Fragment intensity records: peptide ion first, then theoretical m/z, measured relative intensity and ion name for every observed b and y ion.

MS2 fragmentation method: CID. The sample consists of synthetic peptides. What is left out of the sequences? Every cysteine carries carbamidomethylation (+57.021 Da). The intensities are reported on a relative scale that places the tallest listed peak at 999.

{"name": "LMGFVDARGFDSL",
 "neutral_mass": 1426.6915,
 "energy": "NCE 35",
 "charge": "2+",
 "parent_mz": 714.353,
 "peak_mz": [880.42, 1183.57, 979.48, 648.81, 605.29, 657.81, 765.39, 592.29, 1094.55, 890.46, 663.32, 548.29, 694.35, 1209.57, 449.22, 245.13, 302.15, 1126.55, 538.25, 547.78, 334.16, 563.78, 947.48, 219.13, 490.25, 734.35, 1314.61, 481.23, 1296.60, 347.68, 383.20],
 "intensity": [999, 949, 899, 739, 390, 390, 360, 310, 290, 270, 260, 220, 200, 170, 160, 130, 120, 120, 90, 70, 50, 50, 50, 40, 40, 40, 40, 30, 30, 20, 10],
 "label": ["y8+", "y11+", "y9+", "b12++", "b11++", "y12++", "y7+", "y11++", "b10+", "b8+", "b6+", "b5+", "y6+", "b11+", "b4+", "b2+", "b3+", "y10+", "y5+", "b10++", "y3+", "y10++", "b9+", "y2+", "y9++", "b7+", "y12+", "y4+", "b12+", "y6++", "y7++"]}

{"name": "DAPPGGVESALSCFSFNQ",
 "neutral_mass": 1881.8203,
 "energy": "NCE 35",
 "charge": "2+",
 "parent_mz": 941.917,
 "peak_mz": [994.48, 889.35, 802.32, 1388.62, 881.40, 1622.72, 1002.43, 1081.52, 1241.55, 1160.50, 495.22, 1475.65, 642.29, 1289.55, 723.33, 810.36, 1736.76, 594.29, 1073.47, 408.19, 1445.64, 1599.71],
 "intensity": [999, 969, 390, 370, 340, 310, 300, 300, 220, 180, 170, 170, 150, 150, 140, 120, 100, 90, 90, 80, 30, 20],
 "label": ["b11+", "y7+", "y6+", "y12+", "b10+", "b16+", "y8+", "b12+", "b13+", "y10+", "y4+", "b15+", "y5+", "y11+", "b8+", "b9+", "b17+", "b7+", "y9+", "y3+", "y13+", "y15+"]}

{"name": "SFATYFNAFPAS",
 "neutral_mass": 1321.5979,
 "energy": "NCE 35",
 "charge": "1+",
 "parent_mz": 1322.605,
 "peak_mz": [1049.47, 1217.56, 902.40, 753.36, 831.37, 916.42, 1146.53, 606.29, 717.32, 1017.47, 1088.50],
 "intensity": [999, 303, 182, 50, 30, 30, 30, 20, 20, 10, 10],
 "label": ["b9+", "b11+", "b8+", "y7+", "b7+", "y8+", "b10+", "y6+", "b6+", "y9+", "y10+"]}

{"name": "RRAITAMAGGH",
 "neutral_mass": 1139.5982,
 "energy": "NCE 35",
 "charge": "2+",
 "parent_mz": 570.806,
 "peak_mz": [492.76, 985.54, 598.38, 984.50, 464.76, 436.25, 341.16, 472.20, 497.33, 543.23, 400.73, 828.40, 270.12, 800.46, 213.10, 313.21, 757.37, 644.28, 871.49, 384.25, 335.21, 928.51, 379.19, 414.71, 299.69, 669.42],
 "intensity": [999, 716, 679, 452, 434, 377, 283, 264, 264, 264, 245, 226, 189, 189, 132, 132, 132, 113, 113, 94, 75, 75, 57, 57, 38, 38],
 "label": ["y10++", "b10+", "b5+", "y10+", "b9++", "b8++", "y4+", "y5+", "b4+", "y6+", "b7++", "y9+", "y3+", "b7+", "y2+", "b2+", "y8+", "y7+", "b8+", "b3+", "b6++", "b9+", "y8++", "y9++", "b5++", "b6+"]}

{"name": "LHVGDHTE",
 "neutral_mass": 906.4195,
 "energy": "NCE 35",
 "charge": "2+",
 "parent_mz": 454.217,
 "peak_mz": [657.28, 251.15, 350.22, 397.68, 558.22, 380.69, 659.33, 249.11, 386.17, 522.27, 148.06, 330.17, 501.19, 760.37],
 "intensity": [999, 879, 440, 430, 400, 390, 190, 110, 60, 60, 30, 30, 30, 20],
 "label": ["y6+", "b2+", "b3+", "y7++", "y5+", "b7++", "b6+", "y2+", "y3+", "b5+", "y1+", "b6++", "y4+", "b7+"]}

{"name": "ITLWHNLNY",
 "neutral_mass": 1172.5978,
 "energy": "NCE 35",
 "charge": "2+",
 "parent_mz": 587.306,
 "peak_mz": [496.77, 878.49, 992.53, 959.47, 296.12, 480.24, 846.39, 439.75, 182.08, 215.14, 660.31, 523.25, 514.30, 765.40, 651.36, 1060.52, 530.76, 409.21, 423.70, 328.22],
 "intensity": [999, 490, 310, 300, 210, 210, 170, 130, 120, 100, 90, 80, 70, 70, 60, 60, 50, 40, 20, 10],
 "label": ["b8++", "b7+", "b8+", "y7+", "y2+", "y7++", "y6+", "b7++", "y1+", "b2+", "y5+", "y4+", "b4+", "b6+", "b5+", "y8+", "y8++", "y3+", "y6++", "b3+"]}

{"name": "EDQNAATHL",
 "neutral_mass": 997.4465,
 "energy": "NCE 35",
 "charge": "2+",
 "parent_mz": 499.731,
 "peak_mz": [441.25, 370.21, 512.28, 626.33, 269.16, 435.21, 434.18, 377.70, 558.22, 754.38, 373.14, 245.08, 487.18, 629.25, 867.36],
 "intensity": [999, 390, 210, 180, 140, 140, 100, 80, 50, 40, 30, 20, 20, 20, 10],
 "label": ["y4+", "y3+", "y5+", "y6+", "y2+", "y8++", "b8++", "y7++", "b5+", "y7+", "b3+", "b2+", "b4+", "b6+", "b8+"]}